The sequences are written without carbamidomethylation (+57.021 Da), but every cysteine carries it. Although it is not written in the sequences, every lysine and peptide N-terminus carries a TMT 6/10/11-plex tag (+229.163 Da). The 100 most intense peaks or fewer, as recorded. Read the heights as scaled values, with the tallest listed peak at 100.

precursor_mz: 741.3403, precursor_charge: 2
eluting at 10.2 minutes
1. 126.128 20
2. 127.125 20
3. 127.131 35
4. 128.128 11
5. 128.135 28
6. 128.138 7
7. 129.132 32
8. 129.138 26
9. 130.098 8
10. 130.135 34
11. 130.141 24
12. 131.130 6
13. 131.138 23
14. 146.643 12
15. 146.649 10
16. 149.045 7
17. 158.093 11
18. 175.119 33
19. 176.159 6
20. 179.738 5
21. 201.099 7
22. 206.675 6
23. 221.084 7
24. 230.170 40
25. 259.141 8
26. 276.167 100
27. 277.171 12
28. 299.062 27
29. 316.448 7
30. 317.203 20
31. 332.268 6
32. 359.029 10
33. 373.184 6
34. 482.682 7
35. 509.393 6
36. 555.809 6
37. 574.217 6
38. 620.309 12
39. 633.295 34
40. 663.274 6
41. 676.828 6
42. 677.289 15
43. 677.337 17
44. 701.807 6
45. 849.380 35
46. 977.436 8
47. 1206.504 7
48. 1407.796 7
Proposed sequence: SSSEGGDAGNDTR - confident
Formula: C53[13C]4H93N18[15N]O27; Monoisotopic mass: 1480.6593 Da; Precursor error: +4.6 ppm; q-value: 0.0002; Species: Mus musculus; Observed mass: 1480.666 Da
Peak annotations:
y(1): 175.119
y(2): 276.167
y(6): 633.295
b(1): 317.203
b(4): 620.309
b(5): 677.337
b(7): 849.380
b(9): 977.436
b(11): 1206.504
y(1)-NH3: 158.093
y(2)-NH3: 259.141
y(3)-H2O: 373.184
whole tag: 230.170
reporter ion: 126.128
reporter ion: 127.125
reporter ion: 127.131
reporter ion: 128.128
reporter ion: 128.135
reporter ion: 128.138
reporter ion: 129.132
reporter ion: 129.138
reporter ion: 130.135
reporter ion: 130.141
reporter ion: 131.138
y(2) 13C: 277.171

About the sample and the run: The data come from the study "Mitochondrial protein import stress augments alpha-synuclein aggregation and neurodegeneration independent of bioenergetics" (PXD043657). Sample: Mus musculus. The proteins were cleaved with trypsin. The instrument used was Orbitrap Fusion Lumos.